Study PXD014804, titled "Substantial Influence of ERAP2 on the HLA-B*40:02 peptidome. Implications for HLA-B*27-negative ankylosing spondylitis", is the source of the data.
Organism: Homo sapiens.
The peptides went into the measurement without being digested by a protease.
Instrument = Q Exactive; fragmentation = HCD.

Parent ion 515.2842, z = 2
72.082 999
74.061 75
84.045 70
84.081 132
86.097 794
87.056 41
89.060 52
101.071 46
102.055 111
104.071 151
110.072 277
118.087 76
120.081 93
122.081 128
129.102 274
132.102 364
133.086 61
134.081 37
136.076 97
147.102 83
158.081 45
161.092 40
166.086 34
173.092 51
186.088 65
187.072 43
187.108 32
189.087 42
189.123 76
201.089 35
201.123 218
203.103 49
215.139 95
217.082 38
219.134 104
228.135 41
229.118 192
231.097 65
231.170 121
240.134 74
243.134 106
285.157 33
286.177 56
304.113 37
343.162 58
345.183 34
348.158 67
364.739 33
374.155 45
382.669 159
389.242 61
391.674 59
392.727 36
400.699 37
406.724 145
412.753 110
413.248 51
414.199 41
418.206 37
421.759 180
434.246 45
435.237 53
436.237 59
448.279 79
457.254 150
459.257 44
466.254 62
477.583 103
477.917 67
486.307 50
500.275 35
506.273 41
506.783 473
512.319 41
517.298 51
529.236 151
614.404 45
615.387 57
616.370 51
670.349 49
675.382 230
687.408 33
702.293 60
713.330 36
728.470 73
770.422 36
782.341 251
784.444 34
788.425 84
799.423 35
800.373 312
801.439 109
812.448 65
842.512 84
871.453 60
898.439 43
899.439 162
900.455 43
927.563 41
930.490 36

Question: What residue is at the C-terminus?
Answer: Leucine or isoleucine, L/I.

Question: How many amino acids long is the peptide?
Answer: It contains 9 residues.

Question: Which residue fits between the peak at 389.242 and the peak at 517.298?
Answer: Gap 128.056: glutamine (Q), residue mass 128.059.

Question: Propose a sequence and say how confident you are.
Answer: VENAVQKEL
Conf.: 0.99

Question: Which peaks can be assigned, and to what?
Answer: {"132.102": "y1", "389.242": "y3", "517.298": "y4", "616.370": "y5", "687.408": "y6", "801.439": "y7", "930.490": "y8", "229.118": "b2", "343.162": "b3", "414.199": "b4", "243.134": "y2-H2O", "500.275": "y4-NH3", "201.123": "a2", "506.273": "precursor-H2O^2", "285.157": "internal NAV", "72.082": "immonium V", "84.045": "immonium E-H2O", "84.081": "immonium K-NH3", "86.097": "immonium L/I", "87.056": "immonium N", "101.071": "immonium Q", "102.055": "immonium E"}

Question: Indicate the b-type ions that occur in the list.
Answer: b2, b3 and b4.

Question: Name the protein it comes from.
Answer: Importin-5 (IPO5, O00410), residues 542 to 550.